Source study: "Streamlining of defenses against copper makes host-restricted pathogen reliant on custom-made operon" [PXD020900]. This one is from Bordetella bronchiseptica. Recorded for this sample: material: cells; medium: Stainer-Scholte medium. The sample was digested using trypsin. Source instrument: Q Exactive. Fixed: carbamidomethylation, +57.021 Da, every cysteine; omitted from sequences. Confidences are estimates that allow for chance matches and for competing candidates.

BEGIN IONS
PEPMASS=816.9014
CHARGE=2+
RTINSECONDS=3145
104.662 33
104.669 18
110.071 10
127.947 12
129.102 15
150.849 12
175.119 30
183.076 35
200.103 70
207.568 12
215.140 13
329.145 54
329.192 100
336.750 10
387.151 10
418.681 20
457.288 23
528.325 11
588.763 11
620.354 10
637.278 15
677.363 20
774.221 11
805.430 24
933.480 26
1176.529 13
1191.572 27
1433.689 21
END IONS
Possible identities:
* AQEIEEQQGYKPGR, probability 99%
PTMs: none
Molecular formula: C69H109N21O25
Intensity explained: 70%
Cleavages seen: 10 of 13
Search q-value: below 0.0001
Protein match: Recombination-associated protein RdgC (rdgC, Q7WKP4)
Location: 85-98
Protein's organism: Bordetella bronchiseptica
Fragment ions: 175.12 (y1) | 183.08 (b2-NH3) | 200.10 (b2) | 329.15 (b3) | 329.19 (y3) | 387.15 (int(EEQ)) | 457.29 (y4) | 620.35 (y5) | 677.36 (y6) | 805.43 (y7) | 933.48 (y8) | 1176.53 (b10) | 1191.57 (y10) | 1433.69 (y12)